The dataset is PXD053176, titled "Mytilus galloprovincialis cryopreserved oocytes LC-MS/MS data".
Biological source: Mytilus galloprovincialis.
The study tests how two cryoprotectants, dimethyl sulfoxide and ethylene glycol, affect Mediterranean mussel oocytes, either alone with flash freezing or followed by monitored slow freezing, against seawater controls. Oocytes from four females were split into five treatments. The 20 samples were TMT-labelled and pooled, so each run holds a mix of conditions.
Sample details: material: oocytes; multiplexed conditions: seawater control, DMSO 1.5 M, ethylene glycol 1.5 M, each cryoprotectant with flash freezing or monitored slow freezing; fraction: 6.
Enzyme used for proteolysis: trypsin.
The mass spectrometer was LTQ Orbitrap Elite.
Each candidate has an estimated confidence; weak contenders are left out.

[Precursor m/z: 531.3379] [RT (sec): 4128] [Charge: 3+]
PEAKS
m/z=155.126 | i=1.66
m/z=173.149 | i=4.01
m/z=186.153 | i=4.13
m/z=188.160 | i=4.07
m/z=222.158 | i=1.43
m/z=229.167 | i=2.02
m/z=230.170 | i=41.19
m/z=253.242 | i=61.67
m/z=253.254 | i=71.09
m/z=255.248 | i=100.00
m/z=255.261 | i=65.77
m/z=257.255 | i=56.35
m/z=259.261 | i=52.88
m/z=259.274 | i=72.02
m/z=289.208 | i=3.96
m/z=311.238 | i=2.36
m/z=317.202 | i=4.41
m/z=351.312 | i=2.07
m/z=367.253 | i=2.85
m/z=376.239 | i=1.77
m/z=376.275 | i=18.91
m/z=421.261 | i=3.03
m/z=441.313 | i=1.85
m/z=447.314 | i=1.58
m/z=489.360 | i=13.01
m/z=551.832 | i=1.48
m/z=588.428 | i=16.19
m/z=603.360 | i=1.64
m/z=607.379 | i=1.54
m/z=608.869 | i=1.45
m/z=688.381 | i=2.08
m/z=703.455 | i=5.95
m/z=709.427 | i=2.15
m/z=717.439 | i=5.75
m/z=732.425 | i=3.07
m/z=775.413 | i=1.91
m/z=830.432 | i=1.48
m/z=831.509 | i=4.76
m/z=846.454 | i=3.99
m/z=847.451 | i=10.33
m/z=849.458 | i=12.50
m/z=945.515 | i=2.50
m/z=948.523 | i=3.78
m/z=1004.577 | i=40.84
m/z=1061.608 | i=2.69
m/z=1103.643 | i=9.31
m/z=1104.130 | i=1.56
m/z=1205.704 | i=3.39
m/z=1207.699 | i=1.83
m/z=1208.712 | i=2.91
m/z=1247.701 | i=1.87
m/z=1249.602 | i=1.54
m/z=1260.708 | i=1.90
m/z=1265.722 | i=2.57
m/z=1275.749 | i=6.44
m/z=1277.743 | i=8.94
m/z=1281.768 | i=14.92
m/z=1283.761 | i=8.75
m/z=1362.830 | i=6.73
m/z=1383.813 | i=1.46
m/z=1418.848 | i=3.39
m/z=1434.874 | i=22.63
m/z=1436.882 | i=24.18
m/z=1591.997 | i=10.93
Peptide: (tmt)-SSK(tmt)QDVIK(tmt) [highly likely]
Calculated monoisotopic mass: 1590.9913 Da
Intensity explained: 20%
Bond coverage: 6 of 7
Source protein: Vitellogenin (MGAL_10B083961, A0A8B6F3S5)
Position in protein: 2353-2360
Protein's organism: Mytilus galloprovincialis
Order taken from the database: S2-K3
Identified fragments: 230.170 -> cleaved tag, 289.208 -> a1, 317.202 -> b1, 376.239 -> a2, 376.275 -> y1, 489.360 -> y2, 588.428 -> y3, 608.869 -> b7++, 703.455 -> y4, 831.509 -> y5, 1004.577 -> b5, 1103.643 -> b6, 1591.997 -> parent